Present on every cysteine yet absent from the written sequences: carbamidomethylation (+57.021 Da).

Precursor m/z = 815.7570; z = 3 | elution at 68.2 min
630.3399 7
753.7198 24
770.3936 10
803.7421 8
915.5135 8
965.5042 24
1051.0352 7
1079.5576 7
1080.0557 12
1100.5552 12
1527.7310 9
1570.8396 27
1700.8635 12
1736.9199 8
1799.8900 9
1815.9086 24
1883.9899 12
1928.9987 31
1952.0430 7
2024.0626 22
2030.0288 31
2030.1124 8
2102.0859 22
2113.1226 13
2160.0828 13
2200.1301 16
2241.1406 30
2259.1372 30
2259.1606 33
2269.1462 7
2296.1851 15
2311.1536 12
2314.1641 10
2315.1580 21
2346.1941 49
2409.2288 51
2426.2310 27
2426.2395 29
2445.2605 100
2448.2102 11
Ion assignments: b7 at 630.3399 | y21(3+) at 753.7198 | y19(2+) at 1051.0352 | y20(2+) at 1079.5576 | y20(2+)+i at 1080.0557 | y14 at 1570.8396 | y16 at 1815.9086 | y17 at 1928.9987 | y18 at 2030.0288 | y21-H2O at 2241.1406 | y21 at 2259.1606 | y22 at 2346.1941 | precursor at 2445.2605
Assignment: VSTGATLNMNGTLDNQVIIRGDR
Confidence in the match: 0.90
PTMs: none
Molecular formula: C100H173N33O36S
Monoisotopic mass: 2444.2442 Da
Share of listed intensity explained: 47%
Neutral mass: 2444.249 Da

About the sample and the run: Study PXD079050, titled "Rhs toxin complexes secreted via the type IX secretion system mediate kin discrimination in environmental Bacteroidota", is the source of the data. The sample analysed here came from Chryseobacterium nematophagum. Recorded for this sample: material: culture supernatant (secreted proteins); genotype: wild type; time: overnight culture; extract: TCA precipitation. Digest: trypsin. MS used: timsTOF HT.